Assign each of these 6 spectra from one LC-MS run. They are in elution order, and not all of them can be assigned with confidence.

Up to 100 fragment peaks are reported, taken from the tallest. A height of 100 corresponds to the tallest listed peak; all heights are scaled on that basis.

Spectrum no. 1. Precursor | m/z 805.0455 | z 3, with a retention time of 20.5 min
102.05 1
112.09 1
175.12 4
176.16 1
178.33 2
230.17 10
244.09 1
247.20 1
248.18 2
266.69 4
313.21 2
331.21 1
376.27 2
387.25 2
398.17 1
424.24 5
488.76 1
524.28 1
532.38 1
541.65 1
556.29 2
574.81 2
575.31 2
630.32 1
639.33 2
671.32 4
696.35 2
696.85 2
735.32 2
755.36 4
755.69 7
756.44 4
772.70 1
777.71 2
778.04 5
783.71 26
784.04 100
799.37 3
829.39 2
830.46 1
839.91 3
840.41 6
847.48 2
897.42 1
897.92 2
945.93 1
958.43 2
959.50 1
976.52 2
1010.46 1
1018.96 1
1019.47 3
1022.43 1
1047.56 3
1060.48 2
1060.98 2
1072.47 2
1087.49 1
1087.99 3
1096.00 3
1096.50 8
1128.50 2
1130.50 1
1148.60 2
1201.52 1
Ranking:
1. (+229.16)-M(+15.99)QN(+0.98)DSAENETAEGEEK(+229.16)R, probability 0.60
2. (+229.16)-M(+15.99)Q(+0.98)NDSAENETAEGEEK(+229.16)R, probability 0.40
The peaks do not settle the modification site.
Source protein: Caldesmon 1 (Cald1, E9QA15)
Labelled peaks (best match): y1 at 175.12 | y2 at 532.38 | y2 2+ at 266.69 | y3 2+ at 331.21 | y5 at 847.48 | y5 2+ at 424.24 | y6 at 976.52 | y6 2+ at 488.76 | y7 at 1047.56 | y7 2+ at 524.28 | y8 at 1148.60 | y8 2+ at 574.81 | y9 2+ at 639.33 | y10 2+ at 696.35 | y13 2+ at 839.91 | y14 2+ at 897.42 | y16 2+ at 1018.96 | b4 at 735.32 | b7 at 1022.43 | y5-NH3 at 830.46 | y6-NH3 at 959.50 | y9-H2O 2+ at 630.32 | y15-H2O 2+ at 945.93 | y16-NH3 2+ at 1010.46 | b3-CH4SO at 556.29 | b4-CH4SO at 671.32 | b6-CH4SO at 829.39 | b7-CH4SO at 958.43 | b8-CH4SO at 1072.47 | b9-CH4SO at 1201.52 | p-CH4SO 3+ at 783.71 | p-NH3 3+ at 799.37 | immonium E at 102.05 | immonium R-NH3 at 112.09 | tag ion at 230.17 | y8 2+ M+1 at 575.31 | y10 2+ M+1 at 696.85 | y13 2+ M+1 at 840.41 | y14 2+ M+1 at 897.92

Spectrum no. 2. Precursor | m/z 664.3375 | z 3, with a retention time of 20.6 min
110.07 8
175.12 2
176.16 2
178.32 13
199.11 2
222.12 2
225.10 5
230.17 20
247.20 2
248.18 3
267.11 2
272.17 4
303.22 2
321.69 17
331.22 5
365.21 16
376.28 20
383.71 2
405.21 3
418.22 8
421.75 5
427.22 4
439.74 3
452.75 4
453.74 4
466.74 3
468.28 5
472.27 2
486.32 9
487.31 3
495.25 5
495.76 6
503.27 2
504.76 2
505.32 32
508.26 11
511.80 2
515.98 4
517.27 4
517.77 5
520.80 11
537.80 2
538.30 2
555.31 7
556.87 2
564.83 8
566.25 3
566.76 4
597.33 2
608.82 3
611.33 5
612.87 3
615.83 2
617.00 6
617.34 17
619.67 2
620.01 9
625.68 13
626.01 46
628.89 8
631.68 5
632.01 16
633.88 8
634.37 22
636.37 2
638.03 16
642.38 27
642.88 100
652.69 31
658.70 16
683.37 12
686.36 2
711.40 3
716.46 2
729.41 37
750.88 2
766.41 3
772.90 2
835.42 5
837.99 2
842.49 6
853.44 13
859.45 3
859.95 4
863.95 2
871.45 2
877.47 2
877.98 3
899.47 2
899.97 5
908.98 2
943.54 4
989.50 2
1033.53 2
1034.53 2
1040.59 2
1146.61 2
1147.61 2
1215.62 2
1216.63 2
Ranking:
1. (+229.16)-THSAGTSPT(+79.97)ISHQ(+0.98)K(+229.16), probability 0.50
Labelled peaks: y1 at 376.28 | y2 at 505.32 | y3 at 642.38 | y3 2+ at 321.69 | y4 at 729.41 | y4 2+ at 365.21 | y5 at 842.49 | y5 2+ at 421.75 | b1 at 331.22 | b2 at 468.28 | b3 at 555.31 | b5 at 683.37 | b7 at 871.45 | y2-H2O at 487.31 | y4-H2O at 711.40 | y7-H3PO4 2+ at 511.80 | b6-H2O at 766.41 | b6-H2O 2+ at 383.71 | b7-H2O at 853.44 | b7-H2O 2+ at 427.22 | b9-H2O 2+ at 566.25 | a1 at 303.22 | p-H3PO4 3+ at 631.68 | immonium H at 110.07 | tag ion at 230.17 | b9-H2O 2+ M+1 at 566.76

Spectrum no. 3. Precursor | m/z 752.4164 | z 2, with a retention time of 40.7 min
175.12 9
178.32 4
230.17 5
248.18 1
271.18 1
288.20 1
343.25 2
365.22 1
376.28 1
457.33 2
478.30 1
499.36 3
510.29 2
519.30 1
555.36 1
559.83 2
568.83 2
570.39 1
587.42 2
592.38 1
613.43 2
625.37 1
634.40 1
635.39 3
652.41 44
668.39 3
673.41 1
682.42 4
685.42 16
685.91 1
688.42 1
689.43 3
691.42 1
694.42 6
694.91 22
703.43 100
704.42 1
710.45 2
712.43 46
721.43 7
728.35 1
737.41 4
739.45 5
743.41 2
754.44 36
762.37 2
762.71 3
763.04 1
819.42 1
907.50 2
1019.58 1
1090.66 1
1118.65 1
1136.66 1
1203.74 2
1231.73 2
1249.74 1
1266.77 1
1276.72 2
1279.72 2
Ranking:
1. (+229.16)-LRADS(+79.97)PPAVIR, probability 0.99
Error: +0.6 ppm
Matched intensity: 64%
Bond coverage: 8 of 10
Source protein: Nascent polypeptide-associated complex subunit alpha, muscle-specific form (Naca, P70670)
Labelled peaks: y1 at 175.12 | y2 at 288.20 | y5 at 555.36 | y6 at 652.41 | y7 at 819.42 | b1 at 343.25 | b2 at 499.36 | b3 at 570.39 | b4 at 685.42 | y2-NH3 at 271.18 | y6-NH3 at 635.39 | y7-H3PO4 at 721.43 | y9-H3PO4 at 907.50 | b4-NH3 at 668.39 | b5-H3PO4 at 754.44 | b8-H3PO4 at 1019.58 | b8-H3PO4 2+ at 510.29 | b9-H3PO4 at 1118.65 | b9-H3PO4 2+ at 559.83 | b10-H3PO4 at 1231.73 | p-H3PO4 2+ at 703.43 | p-H2O 2+ at 743.41 | int PPAV at 365.22 | int PPAVI at 478.30 | tag ion at 230.17

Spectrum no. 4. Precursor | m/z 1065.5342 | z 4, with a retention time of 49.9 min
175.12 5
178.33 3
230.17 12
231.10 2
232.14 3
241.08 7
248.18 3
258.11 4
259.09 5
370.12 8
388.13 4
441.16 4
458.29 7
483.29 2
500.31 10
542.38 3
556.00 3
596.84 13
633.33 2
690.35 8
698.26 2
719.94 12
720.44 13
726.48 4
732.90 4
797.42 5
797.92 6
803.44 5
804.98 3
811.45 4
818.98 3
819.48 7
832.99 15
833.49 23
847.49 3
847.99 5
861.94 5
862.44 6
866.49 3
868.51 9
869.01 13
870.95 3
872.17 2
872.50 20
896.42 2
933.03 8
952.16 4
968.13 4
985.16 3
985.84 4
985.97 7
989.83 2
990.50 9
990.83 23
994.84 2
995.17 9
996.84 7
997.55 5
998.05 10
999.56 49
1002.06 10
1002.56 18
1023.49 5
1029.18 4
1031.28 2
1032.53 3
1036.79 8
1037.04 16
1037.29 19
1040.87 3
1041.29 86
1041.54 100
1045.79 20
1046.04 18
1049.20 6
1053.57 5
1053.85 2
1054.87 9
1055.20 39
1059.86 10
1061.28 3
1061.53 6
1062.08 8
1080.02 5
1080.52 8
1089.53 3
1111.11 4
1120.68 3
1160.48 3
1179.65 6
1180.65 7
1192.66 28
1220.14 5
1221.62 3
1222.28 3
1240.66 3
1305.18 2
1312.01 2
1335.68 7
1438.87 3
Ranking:
1. (+229.16)-NRPPLAAGANSK(+229.16)GPPDFSSDEEREPT(+79.97)PVLGSGASVGR isolated at M+1, probability 0.75
2. (+229.16)-NRPPLAAGAN(+0.98)S(+79.97)K(+229.16)GPPDFSSDEEREPTPVLGSGASVGR, probability 0.10
Source protein: Lamina-associated polypeptide 2, isoforms alpha/zeta (Tmpo, Q61033)
Labelled peaks (best match): y1 at 175.12 | y2 at 232.14 | y7 at 633.33 | y8 at 690.35 | y9 at 803.44 | y11 at 999.56 | b2 at 500.31 | y13-H3PO4 at 1179.65 | y15-H3PO4 2+ at 732.90 | y16-H3PO4 2+ at 797.42 | y17-H3PO4 2+ at 861.94 | y21-H3PO4 2+ at 1080.02 | b2-NH3 at 483.29 | tag ion at 230.17 | y16-H3PO4 2+ M+1 at 797.92 | y17-H3PO4 2+ M+1 at 862.44 | y21-H3PO4 2+ M+1 at 1080.52 | y13-H3PO4 M+1 at 1180.65

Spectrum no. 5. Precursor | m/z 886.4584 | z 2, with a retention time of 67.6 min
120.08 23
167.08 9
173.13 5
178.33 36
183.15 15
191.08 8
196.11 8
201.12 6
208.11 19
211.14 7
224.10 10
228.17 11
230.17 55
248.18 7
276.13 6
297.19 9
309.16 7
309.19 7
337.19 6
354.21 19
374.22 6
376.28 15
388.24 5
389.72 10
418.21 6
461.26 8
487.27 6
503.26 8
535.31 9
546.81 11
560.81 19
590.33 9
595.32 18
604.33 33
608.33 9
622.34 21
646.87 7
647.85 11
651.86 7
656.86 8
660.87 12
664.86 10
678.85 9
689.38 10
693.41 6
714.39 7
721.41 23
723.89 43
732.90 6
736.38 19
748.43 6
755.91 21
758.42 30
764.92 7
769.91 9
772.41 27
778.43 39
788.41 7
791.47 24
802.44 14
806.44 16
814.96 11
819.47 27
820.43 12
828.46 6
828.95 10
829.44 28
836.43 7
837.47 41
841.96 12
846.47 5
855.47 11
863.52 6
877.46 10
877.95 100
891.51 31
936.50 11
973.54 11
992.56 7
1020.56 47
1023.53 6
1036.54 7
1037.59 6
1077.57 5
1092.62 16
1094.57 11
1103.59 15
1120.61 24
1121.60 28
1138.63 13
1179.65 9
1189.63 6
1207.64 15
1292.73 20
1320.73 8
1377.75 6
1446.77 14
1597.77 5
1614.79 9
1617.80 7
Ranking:
1. (+229.16)-GSSFQTVSALFREN, probability 0.95
Error: -4.6 ppm
Matched intensity: 22%
Bond coverage: 11 of 13
Labelled peaks: y3 at 418.21 | y7 at 836.43 | y9 at 1036.54 | b2 at 374.22 | b3 at 461.26 | b4 at 608.33 | b5 at 736.38 | b7 at 936.50 | b8 at 1023.53 | b9 at 1094.57 | b10 at 1207.64 | b12 2+ at 755.91 | b13 2+ at 820.43 | p-H2O 2+ at 877.46 | p-NH3 2+ at 877.95 | immonium F at 120.08 | tag ion at 230.17

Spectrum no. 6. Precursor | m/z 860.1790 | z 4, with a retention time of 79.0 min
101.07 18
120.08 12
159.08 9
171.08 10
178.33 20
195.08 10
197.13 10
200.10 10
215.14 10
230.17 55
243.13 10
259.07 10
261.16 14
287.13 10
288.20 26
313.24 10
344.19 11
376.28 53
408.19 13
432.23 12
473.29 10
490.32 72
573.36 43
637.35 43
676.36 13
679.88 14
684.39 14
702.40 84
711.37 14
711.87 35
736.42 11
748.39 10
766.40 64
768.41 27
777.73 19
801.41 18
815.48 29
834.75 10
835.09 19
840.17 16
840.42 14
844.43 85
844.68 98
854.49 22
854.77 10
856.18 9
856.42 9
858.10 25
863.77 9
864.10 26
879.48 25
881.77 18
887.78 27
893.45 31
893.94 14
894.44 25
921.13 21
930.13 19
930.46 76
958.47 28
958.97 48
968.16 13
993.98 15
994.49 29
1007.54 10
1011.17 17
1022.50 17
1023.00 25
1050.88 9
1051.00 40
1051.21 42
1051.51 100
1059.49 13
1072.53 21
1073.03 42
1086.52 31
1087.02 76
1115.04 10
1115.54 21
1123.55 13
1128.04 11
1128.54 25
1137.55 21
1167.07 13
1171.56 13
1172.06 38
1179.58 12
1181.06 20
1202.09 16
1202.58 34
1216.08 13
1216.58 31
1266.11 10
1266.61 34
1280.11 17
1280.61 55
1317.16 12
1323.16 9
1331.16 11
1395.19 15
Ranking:
1. SDLSRELEEISERLEEAGGATSAQIEM(+15.99)NK(+229.16), probability 0.99
Error: +1.1 ppm
Matched intensity: 46%
Bond coverage: 14 of 28
Labelled peaks: y1 at 376.28 | y2 at 490.32 | y3 at 637.35 | y4 at 766.40 | y5 at 879.48 | y6 at 1007.54 | b7 at 801.41 | b9 at 1059.49 | b15 2+ at 893.94 | b16 2+ at 958.47 | b17 2+ at 993.98 | b18 2+ at 1022.50 | b19 2+ at 1051.00 | b20 2+ at 1086.52 | b23 2+ at 1216.08 | b24 2+ at 1280.11 | y2-NH3 at 473.29 | y3-CH4SO at 573.36 | y4-CH4SO at 702.40 | y4-H2O at 748.39 | y5-CH4SO at 815.48 | b21-H2O 2+ at 1128.04 | b21-NH3 2+ at 1128.54 | b22-H2O 2+ at 1171.56 | b22-NH3 2+ at 1172.06 | int SAQ at 287.13 | immonium Q at 101.07 | tag ion at 230.17 | b15 2+ M+1 at 894.44 | b16 2+ M+1 at 958.97 | b17 2+ M+1 at 994.49 | b18 2+ M+1 at 1023.00 | b19 2+ M+1 at 1051.51 | b20 2+ M+1 at 1087.02 | b23 2+ M+1 at 1216.58

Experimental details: This one is from Mus musculus. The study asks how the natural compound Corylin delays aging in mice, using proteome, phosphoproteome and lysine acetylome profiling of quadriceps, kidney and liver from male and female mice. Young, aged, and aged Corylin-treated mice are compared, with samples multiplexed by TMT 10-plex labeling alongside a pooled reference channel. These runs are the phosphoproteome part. Sample conditions: strain: C57BL/6J; material: quadriceps muscle; extract: TiO2 phosphopeptide enrichment (acetyl-lysine flow-through); sex: male; mixed groups: young, aged, aged + Corylin, pooled reference. Protein digestion was performed with trypsin. Acquisition was done on Orbitrap Fusion Lumos.